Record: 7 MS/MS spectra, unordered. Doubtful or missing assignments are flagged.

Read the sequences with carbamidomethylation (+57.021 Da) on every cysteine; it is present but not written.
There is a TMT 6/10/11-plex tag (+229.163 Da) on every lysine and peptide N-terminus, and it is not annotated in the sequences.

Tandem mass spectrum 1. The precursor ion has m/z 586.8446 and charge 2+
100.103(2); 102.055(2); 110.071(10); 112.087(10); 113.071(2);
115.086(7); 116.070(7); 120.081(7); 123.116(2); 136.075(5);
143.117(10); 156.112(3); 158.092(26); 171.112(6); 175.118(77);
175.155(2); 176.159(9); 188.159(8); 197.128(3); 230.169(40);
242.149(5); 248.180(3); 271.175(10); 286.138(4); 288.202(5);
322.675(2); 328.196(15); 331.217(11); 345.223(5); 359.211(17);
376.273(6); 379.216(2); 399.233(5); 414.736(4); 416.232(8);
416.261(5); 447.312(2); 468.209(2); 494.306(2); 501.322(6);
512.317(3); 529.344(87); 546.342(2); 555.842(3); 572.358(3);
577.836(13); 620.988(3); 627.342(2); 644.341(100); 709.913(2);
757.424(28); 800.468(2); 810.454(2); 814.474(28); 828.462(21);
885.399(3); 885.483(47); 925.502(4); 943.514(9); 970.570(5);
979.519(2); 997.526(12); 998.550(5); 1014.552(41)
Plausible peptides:
1) EGLDLAGLR - confident
Fragment ions: y1+ (175.118); y2+ (288.202); y3+ (345.223); y4+ (416.261); y5+ (529.344); y8+ (814.474); b1+ (359.211); b2+ (416.232); b4+ (644.341); b5+ (757.424); b6+ (828.462); b7+ (885.483); y1-NH3+ (158.092); y2-NH3+ (271.175); y3-NH3+ (328.196); y4-NH3+ (399.233); y5-NH3+ (512.317); y6-NH3+ (627.342); b6-H2O+ (810.454); a1+ (331.217); a3+ (501.322); a6+ (800.468); parent-H2O++ (577.836); internal GL-CO (143.117); internal GL (171.112); internal LAG (242.149); internal GLD (286.138); imm. E (102.055); imm. R-NH3 (112.087); cleaved tag (230.169)

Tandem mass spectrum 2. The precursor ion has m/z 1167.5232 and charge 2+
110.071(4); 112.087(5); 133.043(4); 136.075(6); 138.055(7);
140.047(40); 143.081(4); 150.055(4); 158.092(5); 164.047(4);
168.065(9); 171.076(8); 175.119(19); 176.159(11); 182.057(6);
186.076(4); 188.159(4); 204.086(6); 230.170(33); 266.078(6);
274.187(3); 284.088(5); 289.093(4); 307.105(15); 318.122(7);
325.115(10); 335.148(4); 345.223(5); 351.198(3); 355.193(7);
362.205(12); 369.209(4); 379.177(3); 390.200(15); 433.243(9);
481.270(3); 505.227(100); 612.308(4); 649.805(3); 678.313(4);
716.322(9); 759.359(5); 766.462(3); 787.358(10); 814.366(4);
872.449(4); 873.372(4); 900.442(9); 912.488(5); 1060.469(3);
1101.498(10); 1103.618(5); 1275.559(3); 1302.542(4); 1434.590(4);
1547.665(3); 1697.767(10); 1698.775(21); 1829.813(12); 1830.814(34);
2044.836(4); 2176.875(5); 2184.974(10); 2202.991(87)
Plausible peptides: unidentified

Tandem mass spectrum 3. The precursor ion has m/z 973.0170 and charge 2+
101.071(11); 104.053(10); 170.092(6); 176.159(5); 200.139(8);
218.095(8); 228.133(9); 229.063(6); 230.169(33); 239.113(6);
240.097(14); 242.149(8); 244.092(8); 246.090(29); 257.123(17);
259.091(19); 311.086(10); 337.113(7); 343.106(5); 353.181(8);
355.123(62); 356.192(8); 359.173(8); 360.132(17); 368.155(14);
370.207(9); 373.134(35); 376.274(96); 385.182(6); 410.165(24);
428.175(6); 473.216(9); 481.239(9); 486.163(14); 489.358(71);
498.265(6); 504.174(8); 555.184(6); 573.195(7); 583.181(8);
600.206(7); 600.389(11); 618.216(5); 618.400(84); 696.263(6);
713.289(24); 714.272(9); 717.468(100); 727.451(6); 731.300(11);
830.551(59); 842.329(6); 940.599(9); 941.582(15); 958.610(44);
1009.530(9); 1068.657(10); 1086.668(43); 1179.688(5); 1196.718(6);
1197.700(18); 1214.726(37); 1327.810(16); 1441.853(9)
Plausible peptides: unidentified

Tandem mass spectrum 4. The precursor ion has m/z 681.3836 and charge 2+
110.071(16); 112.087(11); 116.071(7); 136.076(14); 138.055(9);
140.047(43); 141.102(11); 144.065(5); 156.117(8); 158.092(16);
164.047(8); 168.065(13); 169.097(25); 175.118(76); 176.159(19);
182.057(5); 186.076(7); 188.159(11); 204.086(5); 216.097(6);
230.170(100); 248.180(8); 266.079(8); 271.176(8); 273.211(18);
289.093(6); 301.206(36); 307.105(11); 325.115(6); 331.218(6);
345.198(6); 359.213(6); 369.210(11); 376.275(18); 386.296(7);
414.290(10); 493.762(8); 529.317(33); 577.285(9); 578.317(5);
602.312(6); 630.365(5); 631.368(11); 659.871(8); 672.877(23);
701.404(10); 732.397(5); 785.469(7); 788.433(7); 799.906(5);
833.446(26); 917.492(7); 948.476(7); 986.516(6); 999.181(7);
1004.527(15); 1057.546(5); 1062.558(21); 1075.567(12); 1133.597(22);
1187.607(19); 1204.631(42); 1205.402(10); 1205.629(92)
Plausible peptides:
1) ALDTASQSALR - fairly confident
Fragment ions: y1+ (175.118); y7+ (732.397); y8+ (833.446); y9+ (948.476); b1+ (301.206); b2+ (414.290); b3+ (529.317); b4+ (630.365); b5+ (701.404); b6+ (788.433); y1-NH3+ (158.092); y2-NH3+ (271.176); a1+ (273.211); a2+ (386.296); imm. R-NH3 (112.087); cleaved tag (230.170)

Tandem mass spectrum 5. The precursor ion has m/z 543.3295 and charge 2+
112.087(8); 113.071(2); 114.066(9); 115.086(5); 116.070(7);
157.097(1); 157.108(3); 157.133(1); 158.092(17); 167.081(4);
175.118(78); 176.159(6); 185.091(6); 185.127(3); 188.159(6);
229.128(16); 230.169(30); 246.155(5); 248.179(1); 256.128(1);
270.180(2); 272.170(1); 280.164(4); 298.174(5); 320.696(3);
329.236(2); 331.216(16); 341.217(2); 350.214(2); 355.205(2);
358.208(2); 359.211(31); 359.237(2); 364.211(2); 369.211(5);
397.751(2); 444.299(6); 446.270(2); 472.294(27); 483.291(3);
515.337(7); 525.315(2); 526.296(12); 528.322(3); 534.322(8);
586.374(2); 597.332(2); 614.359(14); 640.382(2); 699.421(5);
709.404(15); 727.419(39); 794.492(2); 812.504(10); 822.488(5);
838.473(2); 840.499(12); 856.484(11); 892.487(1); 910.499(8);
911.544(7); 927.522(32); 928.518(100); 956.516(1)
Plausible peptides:
1) ELAPSIAR - fairly confident
Fragment ions: y1+ (175.118); y2+ (246.155); y3+ (359.237); y4+ (446.270); y6+ (614.359); b1+ (359.211); b2+ (472.294); b4+ (640.382); b5+ (727.419); b6+ (840.499); b7+ (911.544); y1-H2O+ (157.108); y1-NH3+ (158.092); y2-NH3+ (229.128); y5-NH3+ (526.296); y6-NH3+ (597.332); b3-H2O+ (525.315); b5-H2O+ (709.404); b6-H2O+ (822.488); a1+ (331.216); a2+ (444.299); a3+ (515.337); a5+ (699.421); a6+ (812.504); parent-H2O++ (534.322); internal PS-CO (157.097); internal LA-CO (157.133); internal PS-H2O (167.081); internal PS (185.091); internal LA (185.127); internal APS (256.128); internal PSI-H2O (280.164); internal PSI (298.174); internal LAPS (369.211); imm. R-NH3 (112.087); cleaved tag (230.169)

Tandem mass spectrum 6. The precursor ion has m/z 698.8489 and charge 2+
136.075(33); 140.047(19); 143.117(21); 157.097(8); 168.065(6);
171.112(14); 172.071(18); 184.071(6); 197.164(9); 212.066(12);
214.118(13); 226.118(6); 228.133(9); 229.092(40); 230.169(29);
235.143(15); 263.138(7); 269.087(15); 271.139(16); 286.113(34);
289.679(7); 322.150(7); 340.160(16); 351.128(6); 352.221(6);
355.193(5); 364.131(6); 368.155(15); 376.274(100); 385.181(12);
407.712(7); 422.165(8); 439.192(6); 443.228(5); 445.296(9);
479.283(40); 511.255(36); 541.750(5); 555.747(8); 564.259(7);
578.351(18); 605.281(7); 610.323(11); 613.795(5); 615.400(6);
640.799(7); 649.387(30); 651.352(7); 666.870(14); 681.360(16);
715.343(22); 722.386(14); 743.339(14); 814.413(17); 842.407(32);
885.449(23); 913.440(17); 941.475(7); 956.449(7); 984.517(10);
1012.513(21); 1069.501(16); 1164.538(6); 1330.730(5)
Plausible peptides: none found

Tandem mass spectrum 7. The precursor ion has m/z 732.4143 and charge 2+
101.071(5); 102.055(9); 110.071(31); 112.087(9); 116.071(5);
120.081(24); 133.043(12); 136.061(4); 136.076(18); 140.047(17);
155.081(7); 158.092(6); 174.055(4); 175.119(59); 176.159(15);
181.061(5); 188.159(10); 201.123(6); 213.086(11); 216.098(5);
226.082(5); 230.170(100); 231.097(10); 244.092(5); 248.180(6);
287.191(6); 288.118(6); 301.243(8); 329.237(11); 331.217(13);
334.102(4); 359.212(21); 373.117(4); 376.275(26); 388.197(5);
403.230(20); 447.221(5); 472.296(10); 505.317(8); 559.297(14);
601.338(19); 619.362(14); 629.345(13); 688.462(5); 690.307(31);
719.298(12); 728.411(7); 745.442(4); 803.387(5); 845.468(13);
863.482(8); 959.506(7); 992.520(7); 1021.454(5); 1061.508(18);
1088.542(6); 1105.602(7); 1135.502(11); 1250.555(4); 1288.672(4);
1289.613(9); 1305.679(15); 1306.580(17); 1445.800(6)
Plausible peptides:
1) EIEMINEK - leaning
Fragment ions: y1+ (376.275); y2+ (505.317); y3+ (619.362); y5+ (863.482); y6+ (992.520); y7+ (1105.602); b1+ (359.212); b2+ (472.296); b3+ (601.338); b5+ (845.468); b6+ (959.506); b7+ (1088.542); a1+ (331.217); imm. E (102.055); cleaved tag (230.170)

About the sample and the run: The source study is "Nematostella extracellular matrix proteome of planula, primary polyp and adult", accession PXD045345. The biological material was derived from Nematostella vectensis. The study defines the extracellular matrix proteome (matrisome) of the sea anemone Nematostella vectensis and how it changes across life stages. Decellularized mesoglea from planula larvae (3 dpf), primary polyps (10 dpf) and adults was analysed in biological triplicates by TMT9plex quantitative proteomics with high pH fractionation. Proteolytic enzyme: trypsin. These spectra were measured on Q Exactive.